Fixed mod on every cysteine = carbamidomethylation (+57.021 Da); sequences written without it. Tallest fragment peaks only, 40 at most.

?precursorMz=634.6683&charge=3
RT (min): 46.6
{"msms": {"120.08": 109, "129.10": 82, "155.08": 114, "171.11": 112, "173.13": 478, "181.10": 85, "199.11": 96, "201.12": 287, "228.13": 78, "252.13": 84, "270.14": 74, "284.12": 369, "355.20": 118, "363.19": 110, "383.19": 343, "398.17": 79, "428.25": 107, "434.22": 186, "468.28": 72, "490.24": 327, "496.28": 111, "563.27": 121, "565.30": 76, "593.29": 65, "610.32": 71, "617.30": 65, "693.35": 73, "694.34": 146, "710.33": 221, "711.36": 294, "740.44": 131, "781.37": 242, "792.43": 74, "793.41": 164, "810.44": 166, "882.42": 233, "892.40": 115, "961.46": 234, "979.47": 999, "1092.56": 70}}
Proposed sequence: TVLNPGEVLPTAFEASEK
Reliability: high, 99%
Molecular formula: C85H136N20O29 | Cleavages seen: 11 of 17 | Source protein: Tubulointerstitial nephritis antigen-like (TINAGL1, Q9GZM7) | Protein's organism: Homo sapiens | Precursor neutral mass: 1900.983 Da | Order not fixed by the main ion series: T1-V2, L3-N4, P5-E7, S16-K18
Peak identities: y3 363.19; y4 434.22; y5 563.27; y6 710.33; y7 781.37; y8 882.42; y9 979.47; y9²⁺ 490.24; y10 1092.56; b2 201.12; b4 428.25; b7 711.36; b8 810.44; y1-H2O 129.10; y9-H2O 961.46; b6-NH3 565.30; b7-H2O 693.35; b7-NH3 694.34; b8-H2O 792.43; b8-NH3 793.41; a2 173.13; int. PG 155.08; int. PT-CO 171.11; int. PT-H2O 181.10; int. PT 199.11; int. LN 228.13; int. PTA-H2O 252.13; int. PTA 270.14; int. PGE 284.12; int. PGEV 383.19; int. NPGE 398.17; int. PGEVL 496.28; int. PTAFEA 617.30; Imm-F 120.08

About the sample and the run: The sample derives from Homo sapiens. The data were collected using HCD fragmentation.